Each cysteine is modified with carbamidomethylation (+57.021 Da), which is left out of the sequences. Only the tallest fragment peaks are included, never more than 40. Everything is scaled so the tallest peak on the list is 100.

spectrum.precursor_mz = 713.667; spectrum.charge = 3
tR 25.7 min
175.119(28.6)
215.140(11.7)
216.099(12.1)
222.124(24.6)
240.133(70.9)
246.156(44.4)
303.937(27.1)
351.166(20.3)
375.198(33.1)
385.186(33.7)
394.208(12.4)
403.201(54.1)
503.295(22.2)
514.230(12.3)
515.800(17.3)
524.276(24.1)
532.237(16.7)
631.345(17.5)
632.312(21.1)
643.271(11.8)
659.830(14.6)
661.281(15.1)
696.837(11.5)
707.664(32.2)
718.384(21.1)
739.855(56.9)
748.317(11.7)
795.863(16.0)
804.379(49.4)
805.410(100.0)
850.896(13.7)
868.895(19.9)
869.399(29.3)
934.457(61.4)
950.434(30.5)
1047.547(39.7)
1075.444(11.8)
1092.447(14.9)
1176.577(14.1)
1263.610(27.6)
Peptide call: [Gln->pyro-Glu]-QKYEESQSELESSQKEAR
Chance of being right: 99%
Alternatives: none found
Modifications: cyclisation to pyroglutamate on the N-terminus | Formula: C88H139N25O37 | Explained intensity: 88% | Bonds covered: 16 of 17 | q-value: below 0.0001 | Residues the ladder does not order: Q1-K2
Peak annotations: 175.12 (y1), 246.16 (y2), 375.20 (y3), 503.30 (y4), 631.35 (y5), 718.38 (y6), 805.41 (y7), 934.46 (y8), 1047.55 (y9), 524.28 (y9(2+)), 1176.58 (y10), 1263.61 (y11), 632.31 (y11(2+)), 739.86 (y13(2+)), 804.38 (y14(2+)), 868.90 (y15(2+)), 950.43 (y16(2+)), 240.13 (b2), 403.20 (b3), 532.24 (b4), 661.28 (b5), 748.32 (b6), 1092.45 (b9), 394.21 (y7-H2O(2+)), 795.86 (y14-NH3(2+)), 222.12 (b2-H2O), 385.19 (b3-H2O), 514.23 (b4-H2O), 643.27 (b5-H2O), 707.66 (parent-H2O(3+)), 216.10 (int SQ), 869.40 (y15(2+) 13C)

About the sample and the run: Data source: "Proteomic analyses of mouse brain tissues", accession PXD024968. The specimen is from Mus musculus. The proteins were cleaved with trypsin. Peptides were fragmented with HCD and the spectra were recorded on Q Exactive HF.